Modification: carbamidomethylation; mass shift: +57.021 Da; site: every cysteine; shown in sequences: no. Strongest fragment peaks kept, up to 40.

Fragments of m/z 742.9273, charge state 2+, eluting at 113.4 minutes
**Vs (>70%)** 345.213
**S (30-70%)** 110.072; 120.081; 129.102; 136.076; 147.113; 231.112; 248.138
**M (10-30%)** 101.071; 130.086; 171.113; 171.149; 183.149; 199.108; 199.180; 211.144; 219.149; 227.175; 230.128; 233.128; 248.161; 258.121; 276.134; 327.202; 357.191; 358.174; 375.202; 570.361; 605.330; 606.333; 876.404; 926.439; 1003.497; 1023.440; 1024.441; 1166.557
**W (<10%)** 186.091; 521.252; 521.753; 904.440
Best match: LLFDGLQQPVLNK, probability 90%
Molecular formula: C69H113N17O19
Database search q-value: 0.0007
Source protein: Sorting nexin-14 (Snx14, Q8BHY8)
Protein positions: 920-932
Observed mass: 1483.840 Da
Order not shown by the fragments: F3-Q8, P9-N12
Peaks accounted for: 147.113 -> y1 +K; 570.361 -> y5; 227.175 -> b2 +LL; 129.102 -> y1-H2O; 130.086 -> y1-NH3; 199.180 -> a2; 327.202 -> int(VLN); 101.071 -> imm Q; 120.081 -> imm F

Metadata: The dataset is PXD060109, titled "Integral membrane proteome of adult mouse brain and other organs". Sample species: Mus musculus. Sample conditions: genotype: wild type; material: intestine; extract: integral membrane fraction (carbonate-extracted); time: adult. Digested with trypsin.